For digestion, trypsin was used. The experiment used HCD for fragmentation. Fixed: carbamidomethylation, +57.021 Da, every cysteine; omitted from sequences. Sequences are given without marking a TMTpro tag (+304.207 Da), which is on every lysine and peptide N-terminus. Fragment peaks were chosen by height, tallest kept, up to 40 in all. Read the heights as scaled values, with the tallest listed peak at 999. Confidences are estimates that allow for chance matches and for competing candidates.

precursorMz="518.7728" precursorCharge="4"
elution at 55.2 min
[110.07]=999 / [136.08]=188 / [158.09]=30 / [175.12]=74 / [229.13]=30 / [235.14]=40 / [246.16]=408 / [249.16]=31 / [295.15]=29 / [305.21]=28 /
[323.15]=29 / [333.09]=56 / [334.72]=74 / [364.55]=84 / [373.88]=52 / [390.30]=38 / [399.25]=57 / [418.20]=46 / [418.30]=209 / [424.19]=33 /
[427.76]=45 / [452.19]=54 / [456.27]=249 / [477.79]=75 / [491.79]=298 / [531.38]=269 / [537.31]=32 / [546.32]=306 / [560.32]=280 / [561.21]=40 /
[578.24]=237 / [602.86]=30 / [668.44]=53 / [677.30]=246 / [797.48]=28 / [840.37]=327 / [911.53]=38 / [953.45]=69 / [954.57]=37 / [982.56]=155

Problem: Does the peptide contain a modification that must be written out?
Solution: Negative.

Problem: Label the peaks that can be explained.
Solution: 175.12 y(1) +R, 246.16 y(2) +A, 418.20 y(4) +GD, 578.24 y(5) +C, 677.30 y(6) +V, 840.37 y(7) +Y, 953.45 y(8) +I, 418.30 b(1) +L, 531.38 b(2) +I, 668.44 b(3) +H, 334.72 b(3)^2+, 797.48 b(4) +E, 399.25 b(4)^2+, 427.76 b(5)^2+ +G, 911.53 b(6) +G, 456.27 b(6)^2+, 982.56 b(7) +A, 491.79 b(7)^2+, 560.32 b(8)^2+ +H, 373.88 b(8)^3+, 158.09 y(1)-17, 229.13 y(2)-17, 561.21 y(5)-17, 390.30 a(1), 954.57 a(7), 323.15 internal-GGAH, 333.09 internal-CGD, 110.07 imm(H), 136.08 imm(Y), 305.21 cleaved tag

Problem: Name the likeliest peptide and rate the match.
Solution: LIHEGGAHIYVCGDAR
Assignment confidence: confident, 99%